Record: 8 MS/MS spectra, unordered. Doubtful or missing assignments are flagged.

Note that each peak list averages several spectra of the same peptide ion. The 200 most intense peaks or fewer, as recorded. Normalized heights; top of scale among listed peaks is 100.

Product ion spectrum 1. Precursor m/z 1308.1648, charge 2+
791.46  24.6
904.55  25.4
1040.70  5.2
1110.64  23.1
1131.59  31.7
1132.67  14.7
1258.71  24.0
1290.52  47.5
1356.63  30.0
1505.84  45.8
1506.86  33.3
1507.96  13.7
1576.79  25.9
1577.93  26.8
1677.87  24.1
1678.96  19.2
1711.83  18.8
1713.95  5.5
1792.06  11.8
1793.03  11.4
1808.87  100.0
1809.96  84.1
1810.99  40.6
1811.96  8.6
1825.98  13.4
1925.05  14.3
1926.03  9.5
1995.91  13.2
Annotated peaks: 791.46 y6, 904.55 y7, 1110.64 b8, 1131.59 y9, 1132.67 y9 13C, 1356.63 b10, 1505.84 y12, 1506.86 y12 13C, 1576.79 y13, 1577.93 y13 13C, 1677.87 y14, 1678.96 y14 13C, 1711.83 b13, 1808.87 y15, 1809.96 y15 13C, 1925.05 a15
Possible peptides:
- (+304.21)-QSTADMTAFVQNLLQQMQTR	very likely, 90%
Bonds covered: 8 of 19

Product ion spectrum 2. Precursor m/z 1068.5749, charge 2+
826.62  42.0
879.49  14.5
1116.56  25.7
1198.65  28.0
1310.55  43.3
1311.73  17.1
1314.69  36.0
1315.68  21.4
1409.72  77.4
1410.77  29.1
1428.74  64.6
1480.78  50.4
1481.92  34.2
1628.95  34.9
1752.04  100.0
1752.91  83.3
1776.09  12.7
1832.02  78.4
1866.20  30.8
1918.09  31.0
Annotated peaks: 826.62 y8, 1310.55 b9, 1311.73 b9 13C, 1314.69 y12, 1315.68 y12 13C, 1409.72 b10, 1410.77 b10 13C, 1480.78 b11, 1481.92 b11 13C, 1752.04 b14, 1752.91 b14 13C
Possible peptides:
- (+304.21)-GFTVLQAC(+57.02)EVAGVDIPR	very likely, 90%
Bonds covered: 5 of 16

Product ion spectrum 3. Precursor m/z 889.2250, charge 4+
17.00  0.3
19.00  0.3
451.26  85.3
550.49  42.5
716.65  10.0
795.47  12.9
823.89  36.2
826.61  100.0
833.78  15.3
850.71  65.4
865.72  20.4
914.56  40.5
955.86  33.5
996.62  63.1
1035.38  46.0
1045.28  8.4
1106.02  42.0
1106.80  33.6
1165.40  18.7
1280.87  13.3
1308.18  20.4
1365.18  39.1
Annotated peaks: 451.26 y1, 550.49 y2, 826.61 y4, 850.71 b13²⁺, 914.56 b14²⁺, 996.62 y6, 1165.40 b19²⁺, 1308.18 b23²⁺, 1365.18 b24²⁺
Possible peptides:
- (+304.21)-AC(+57.02)GAVIVNRPDELQESDIGTGAGLFEVK(+304.21)	very likely, 90%
Bonds covered: 8 of 27

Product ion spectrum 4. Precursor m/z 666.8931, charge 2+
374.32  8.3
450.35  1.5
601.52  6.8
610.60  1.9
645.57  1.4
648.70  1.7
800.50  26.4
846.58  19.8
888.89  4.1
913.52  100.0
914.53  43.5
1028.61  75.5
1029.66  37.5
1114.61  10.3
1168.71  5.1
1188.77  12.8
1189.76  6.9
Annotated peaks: 374.32 y4, 800.50 y8, 846.58 b5, 913.52 y9, 914.53 y9 13C
Possible peptides:
- (+304.21)-DLAELIAAGR	very likely, 90%
Bonds covered: 4 of 9

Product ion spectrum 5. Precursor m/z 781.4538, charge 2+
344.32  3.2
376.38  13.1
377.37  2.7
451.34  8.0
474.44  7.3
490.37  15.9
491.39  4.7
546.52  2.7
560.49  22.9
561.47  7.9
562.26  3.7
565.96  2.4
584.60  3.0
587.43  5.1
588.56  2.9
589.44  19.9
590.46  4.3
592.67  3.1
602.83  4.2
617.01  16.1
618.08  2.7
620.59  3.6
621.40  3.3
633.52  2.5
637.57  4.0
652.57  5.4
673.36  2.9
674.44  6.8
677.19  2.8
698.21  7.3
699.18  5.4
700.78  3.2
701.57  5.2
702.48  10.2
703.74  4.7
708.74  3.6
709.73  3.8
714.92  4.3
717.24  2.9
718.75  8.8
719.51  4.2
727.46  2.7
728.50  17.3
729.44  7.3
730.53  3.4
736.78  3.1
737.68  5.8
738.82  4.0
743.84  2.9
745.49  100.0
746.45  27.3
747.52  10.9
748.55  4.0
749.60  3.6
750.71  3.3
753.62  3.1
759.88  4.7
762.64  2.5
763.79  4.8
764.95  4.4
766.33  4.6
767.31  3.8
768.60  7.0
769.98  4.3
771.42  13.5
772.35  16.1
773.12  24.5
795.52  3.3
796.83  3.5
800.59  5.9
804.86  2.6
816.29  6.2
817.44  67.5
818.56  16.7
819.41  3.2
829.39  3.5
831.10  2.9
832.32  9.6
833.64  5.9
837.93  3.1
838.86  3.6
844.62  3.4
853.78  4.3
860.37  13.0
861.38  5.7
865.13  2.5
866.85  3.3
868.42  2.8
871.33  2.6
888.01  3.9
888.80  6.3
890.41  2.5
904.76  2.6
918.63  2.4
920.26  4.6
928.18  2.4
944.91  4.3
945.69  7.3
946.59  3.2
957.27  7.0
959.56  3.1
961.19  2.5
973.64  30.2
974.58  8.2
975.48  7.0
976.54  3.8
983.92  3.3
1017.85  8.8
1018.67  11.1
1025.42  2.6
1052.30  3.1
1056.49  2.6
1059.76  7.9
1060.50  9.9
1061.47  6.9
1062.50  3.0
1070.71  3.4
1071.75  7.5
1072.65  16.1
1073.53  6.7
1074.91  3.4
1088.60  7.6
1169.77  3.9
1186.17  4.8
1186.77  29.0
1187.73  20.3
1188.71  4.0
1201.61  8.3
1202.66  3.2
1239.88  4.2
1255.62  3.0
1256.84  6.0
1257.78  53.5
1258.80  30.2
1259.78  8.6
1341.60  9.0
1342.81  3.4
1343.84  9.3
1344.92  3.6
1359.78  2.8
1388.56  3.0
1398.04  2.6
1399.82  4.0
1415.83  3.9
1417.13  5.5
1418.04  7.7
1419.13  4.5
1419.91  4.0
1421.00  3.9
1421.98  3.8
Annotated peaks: 376.38 b1, 377.37 b1 13C, 474.44 y3, 490.37 b2, 491.39 b2 13C, 587.43 y4, 589.44 b3, 590.46 b3 13C, 702.48 b4, 727.46 y6-H2O, 728.50 y6-NH3, 729.44 y6-NH3 13C, 745.49 y6, 746.45 y6 13C, 772.35 precursor-H2O²⁺, 817.44 b5, 818.56 b5 13C, 973.64 y8, 974.58 y8 13C, 1070.71 b8-H2O, 1072.65 y9, 1073.53 y9 13C, 1088.60 b8, 1186.77 y10, 1187.73 y10 13C
Possible peptides:
- (+304.21)-ANVLDASILWR	near certain, 99%
Bonds covered: 7 of 10

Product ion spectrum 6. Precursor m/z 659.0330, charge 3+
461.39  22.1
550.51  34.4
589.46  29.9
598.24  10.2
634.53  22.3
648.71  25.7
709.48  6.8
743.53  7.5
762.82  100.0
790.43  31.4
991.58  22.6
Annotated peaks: 461.39 b2, 648.71 y8-H2O²⁺, 709.48 y3-H2O, 762.82 b11²⁺, 790.43 b5
Possible peptides:
- (+304.21)-GVEAESIEELYK(+304.21)	toss-up, 60%

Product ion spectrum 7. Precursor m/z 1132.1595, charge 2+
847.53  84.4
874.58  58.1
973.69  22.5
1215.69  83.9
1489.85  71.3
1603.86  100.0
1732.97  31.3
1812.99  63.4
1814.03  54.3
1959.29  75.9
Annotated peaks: 847.53 b5, 874.58 y5, 973.69 y6, 1732.97 y13, 1812.99 b14, 1814.03 b14 13C
Possible peptides:
- (+304.21)-IINSDEVQSVVNPIK(+304.21)	very likely, 90%
Bonds covered: 5 of 14

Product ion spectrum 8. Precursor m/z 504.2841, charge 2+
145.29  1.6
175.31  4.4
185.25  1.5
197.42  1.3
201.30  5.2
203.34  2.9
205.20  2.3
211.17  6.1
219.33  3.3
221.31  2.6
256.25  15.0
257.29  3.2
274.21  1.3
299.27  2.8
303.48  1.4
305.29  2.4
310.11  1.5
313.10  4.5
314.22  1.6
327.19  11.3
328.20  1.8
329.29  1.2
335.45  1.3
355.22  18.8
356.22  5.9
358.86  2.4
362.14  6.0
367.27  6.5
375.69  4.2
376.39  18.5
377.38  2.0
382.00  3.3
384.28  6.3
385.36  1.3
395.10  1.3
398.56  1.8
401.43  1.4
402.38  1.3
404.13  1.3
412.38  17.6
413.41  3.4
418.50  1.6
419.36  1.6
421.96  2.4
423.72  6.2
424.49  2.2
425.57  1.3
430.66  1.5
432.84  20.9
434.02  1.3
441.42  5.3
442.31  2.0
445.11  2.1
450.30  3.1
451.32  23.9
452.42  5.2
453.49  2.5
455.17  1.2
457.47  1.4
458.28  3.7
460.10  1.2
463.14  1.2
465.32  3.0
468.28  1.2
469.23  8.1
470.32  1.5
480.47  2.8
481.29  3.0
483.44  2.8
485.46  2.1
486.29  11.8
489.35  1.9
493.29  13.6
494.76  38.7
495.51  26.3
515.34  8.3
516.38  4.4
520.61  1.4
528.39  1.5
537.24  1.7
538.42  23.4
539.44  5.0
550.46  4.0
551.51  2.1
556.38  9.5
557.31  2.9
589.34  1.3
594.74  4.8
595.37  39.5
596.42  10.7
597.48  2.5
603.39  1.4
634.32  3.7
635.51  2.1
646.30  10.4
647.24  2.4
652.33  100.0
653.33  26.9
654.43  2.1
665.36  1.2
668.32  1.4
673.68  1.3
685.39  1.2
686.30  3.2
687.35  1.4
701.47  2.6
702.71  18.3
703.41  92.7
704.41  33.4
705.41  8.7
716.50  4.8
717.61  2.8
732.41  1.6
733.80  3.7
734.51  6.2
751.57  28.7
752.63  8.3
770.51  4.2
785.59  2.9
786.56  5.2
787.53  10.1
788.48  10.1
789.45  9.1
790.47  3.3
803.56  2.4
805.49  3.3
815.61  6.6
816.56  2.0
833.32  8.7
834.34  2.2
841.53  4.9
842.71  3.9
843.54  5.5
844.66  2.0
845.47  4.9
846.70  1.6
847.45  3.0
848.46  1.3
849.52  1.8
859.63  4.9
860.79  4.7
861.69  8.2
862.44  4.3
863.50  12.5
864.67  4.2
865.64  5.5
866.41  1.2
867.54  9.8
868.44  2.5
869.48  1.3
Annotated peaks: 256.25 y2-H2O, 362.14 b1, 458.28 y4, 465.32 a2, 493.29 b2, 515.34 y5, 646.30 y6, 734.51 b5, 833.32 b6, 834.34 b6 13C
Possible peptides:
- (+304.21)-GMGPSVR	very likely, 90%
Bonds covered: 5 of 6

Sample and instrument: Origin (species): Arabidopsis thaliana. Precursors were fragmented using CID. Low-resolution MS/MS; allow 0.5 m/z on fragment masses.